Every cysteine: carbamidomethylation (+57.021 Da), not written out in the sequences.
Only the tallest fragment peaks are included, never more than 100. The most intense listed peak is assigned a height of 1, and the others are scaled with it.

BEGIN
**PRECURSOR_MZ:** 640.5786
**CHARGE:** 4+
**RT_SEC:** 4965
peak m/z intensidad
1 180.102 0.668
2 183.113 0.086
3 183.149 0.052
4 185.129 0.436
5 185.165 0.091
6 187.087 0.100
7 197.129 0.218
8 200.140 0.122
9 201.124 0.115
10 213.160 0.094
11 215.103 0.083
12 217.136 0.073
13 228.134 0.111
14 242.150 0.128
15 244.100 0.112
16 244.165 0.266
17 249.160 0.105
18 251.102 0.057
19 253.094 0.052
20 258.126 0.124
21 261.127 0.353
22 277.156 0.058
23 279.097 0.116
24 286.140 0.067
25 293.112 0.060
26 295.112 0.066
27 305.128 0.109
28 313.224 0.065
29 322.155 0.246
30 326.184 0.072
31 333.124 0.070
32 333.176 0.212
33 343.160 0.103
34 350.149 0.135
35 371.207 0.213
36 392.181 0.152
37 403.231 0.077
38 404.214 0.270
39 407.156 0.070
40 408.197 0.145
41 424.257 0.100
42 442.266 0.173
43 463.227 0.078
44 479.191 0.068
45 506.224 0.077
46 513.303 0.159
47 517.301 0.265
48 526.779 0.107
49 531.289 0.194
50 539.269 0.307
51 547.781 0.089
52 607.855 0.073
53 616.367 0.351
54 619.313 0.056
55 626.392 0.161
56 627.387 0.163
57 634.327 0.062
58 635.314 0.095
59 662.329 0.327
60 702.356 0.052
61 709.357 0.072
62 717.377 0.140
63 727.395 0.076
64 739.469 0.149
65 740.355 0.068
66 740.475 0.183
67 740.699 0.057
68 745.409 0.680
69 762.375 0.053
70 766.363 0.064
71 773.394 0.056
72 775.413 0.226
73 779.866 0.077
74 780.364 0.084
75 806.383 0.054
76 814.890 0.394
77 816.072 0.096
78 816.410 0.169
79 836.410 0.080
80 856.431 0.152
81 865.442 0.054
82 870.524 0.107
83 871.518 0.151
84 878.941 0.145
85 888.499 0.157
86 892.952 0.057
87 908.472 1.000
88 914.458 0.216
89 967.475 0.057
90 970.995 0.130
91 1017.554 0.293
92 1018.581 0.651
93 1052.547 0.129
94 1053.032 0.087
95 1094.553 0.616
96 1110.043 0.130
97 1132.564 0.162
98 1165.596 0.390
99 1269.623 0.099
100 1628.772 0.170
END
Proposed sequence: LGAVDYIAKPFDHDELLMQVER (0.99)
Modifications: none
Chemical formula: C115H179N29O35S
Theoretical neutral mass: 2558.2839 Da
Protein: Sigma-54 dependent DNA-binding response regulator (MXAN_5853, Q1D033)
Observed mass: 2558.285 Da
Assigned peaks: 228.13: int GAV | 242.15: b(3)+ | 286.14: int AVD | 313.22: int IAK | 343.16: int GAVD | 392.18: int DYI | 403.23: y(3)+ | 531.29: y(4)+ | 619.31: b(6)+ | 635.31: y(10)++ | 662.33: y(5)+ | 740.36: y(18)+++ | 766.36: y(12)++ | 773.39: y(19)+++ | 775.41: y(6)+ | 806.38: y(13)-NH3++ | 814.89: y(13)++ | 816.07: y(21)+++ | 816.41: y(21)+++ 13C | 836.41: b(15)++ | 878.94: y(14)++ | 888.50: y(7)+ | 892.95: b(16)++ | 914.46: y(15)++ | 971.00: y(16)++ | 1017.55: y(8)+ | 1052.55: y(17)++ | 1110.04: y(18)++ | 1132.56: y(9)+ | 1269.62: y(10)+ | 1628.77: y(13)+
Looks chimeric with: IAWYEVLAGEK [z=2] - 185.13: b(2)+ | 333.18: y(3)+ | 371.21: b(3)+ | 404.21: y(4)+ | 517.30: y(5)+ | 616.37: y(6)+ | 745.41: y(7)+ | 908.47: y(8)+ | 1094.55: y(9)+ | 1165.60: y(10)+

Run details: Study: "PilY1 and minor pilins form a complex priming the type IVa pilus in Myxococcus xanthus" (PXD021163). The sample analysed here came from Myxococcus xanthus DK 1622. Experimental condition: strain: DK1622 derivative. Enzyme: trypsin. Instrument for these spectra: Q Exactive.